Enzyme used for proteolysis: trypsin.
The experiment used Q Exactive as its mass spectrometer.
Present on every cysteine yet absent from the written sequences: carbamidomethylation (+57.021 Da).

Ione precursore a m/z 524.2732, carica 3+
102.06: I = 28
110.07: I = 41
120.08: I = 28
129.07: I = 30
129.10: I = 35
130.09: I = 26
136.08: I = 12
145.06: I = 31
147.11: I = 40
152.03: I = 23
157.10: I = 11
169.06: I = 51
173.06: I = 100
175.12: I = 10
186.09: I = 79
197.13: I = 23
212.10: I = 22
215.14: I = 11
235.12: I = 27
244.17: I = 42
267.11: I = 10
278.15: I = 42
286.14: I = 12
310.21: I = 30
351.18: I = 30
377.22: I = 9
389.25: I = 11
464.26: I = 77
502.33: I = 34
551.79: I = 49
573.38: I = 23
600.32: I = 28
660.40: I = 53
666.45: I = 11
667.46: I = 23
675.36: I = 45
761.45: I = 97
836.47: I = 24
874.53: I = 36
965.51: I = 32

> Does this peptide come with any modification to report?
None to report.

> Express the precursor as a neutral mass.
The expression (m/z − 1.00728) × 3 evaluates to 1569.798 Da.

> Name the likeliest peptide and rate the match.
GQVSPHEFLQAVMK - secure

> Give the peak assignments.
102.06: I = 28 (immonium E)
110.07: I = 41 (immonium H)
120.08: I = 28 (immonium F)
129.07: I = 30 (n/a)
129.10: I = 35 (y1-H2O)
130.09: I = 26 (y1-NH3)
136.08: I = 12 (n/a)
145.06: I = 31 (n/a)
147.11: I = 40 (y1)
152.03: I = 23 (n/a)
157.10: I = 11 (n/a)
169.06: I = 51 (b2-NH3)
173.06: I = 100 (n/a)
175.12: I = 10 (n/a)
186.09: I = 79 (b2)
197.13: I = 23 (n/a)
212.10: I = 22 (n/a)
215.14: I = 11 (n/a)
235.12: I = 27 (n/a)
244.17: I = 42 (n/a)
267.11: I = 10 (n/a)
278.15: I = 42 (y2)
286.14: I = 12 (n/a)
310.21: I = 30 (n/a)
351.18: I = 30 (n/a)
377.22: I = 9 (y3)
389.25: I = 11 (n/a)
464.26: I = 77 (n/a)
502.33: I = 34 (n/a)
551.79: I = 49 (y9 2+)
573.38: I = 23 (n/a)
600.32: I = 28 (y10 2+)
660.40: I = 53 (n/a)
666.45: I = 11 (n/a)
667.46: I = 23 (n/a)
675.36: I = 45 (n/a)
761.45: I = 97 (n/a)
836.47: I = 24 (y7)
874.53: I = 36 (n/a)
965.51: I = 32 (y8)

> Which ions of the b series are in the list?
b2.